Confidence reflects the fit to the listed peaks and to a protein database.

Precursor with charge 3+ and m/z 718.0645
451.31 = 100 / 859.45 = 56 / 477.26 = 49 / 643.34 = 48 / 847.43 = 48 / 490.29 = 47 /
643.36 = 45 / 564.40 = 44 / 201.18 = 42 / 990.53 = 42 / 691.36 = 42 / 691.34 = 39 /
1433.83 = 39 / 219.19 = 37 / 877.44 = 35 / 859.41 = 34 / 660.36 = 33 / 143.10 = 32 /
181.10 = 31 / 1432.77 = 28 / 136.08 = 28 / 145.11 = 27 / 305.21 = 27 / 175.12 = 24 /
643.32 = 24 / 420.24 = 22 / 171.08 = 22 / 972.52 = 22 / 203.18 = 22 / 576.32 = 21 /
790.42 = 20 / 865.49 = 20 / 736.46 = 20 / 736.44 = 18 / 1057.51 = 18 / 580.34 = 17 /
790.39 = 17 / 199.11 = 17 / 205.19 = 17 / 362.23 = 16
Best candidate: [iTRAQ8plex]-GDVDVSLPTVEGDLK[iTRAQ8plex] (confidence 99%)
Mods: an iTRAQ 8-plex tag on the N-terminus and an iTRAQ 8-plex tag on K15
Monoisotopic mass: 2151.1884 Da
Share of listed intensity explained: 38%
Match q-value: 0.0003
Protein match: AHNAK nucleoprotein (AHNAK, A0ABI8ARF9)
Species: Felis catus
Observed mass: 2151.172 Da
Stretches of unproven order: P8-V10, G12-D13
What each peak is: 362.23 (b1+), 451.31 (y1+), 477.26 (b2+), 564.40 (y2+), 576.32 (b3+), 691.36 (b4+), 736.46 (y4+), 790.42 (b5+), 859.45 (b6-H2O+), 865.49 (y5+), 877.44 (b6+), 972.52 (b7-H2O+), 990.53 (b7+)

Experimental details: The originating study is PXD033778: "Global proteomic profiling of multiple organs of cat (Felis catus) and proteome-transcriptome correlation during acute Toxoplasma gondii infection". This sample is of Felis catus origin. Experimental condition: time: 7 days post-infection. Digest: trypsin. Analysis was carried out on TripleTOF 5600.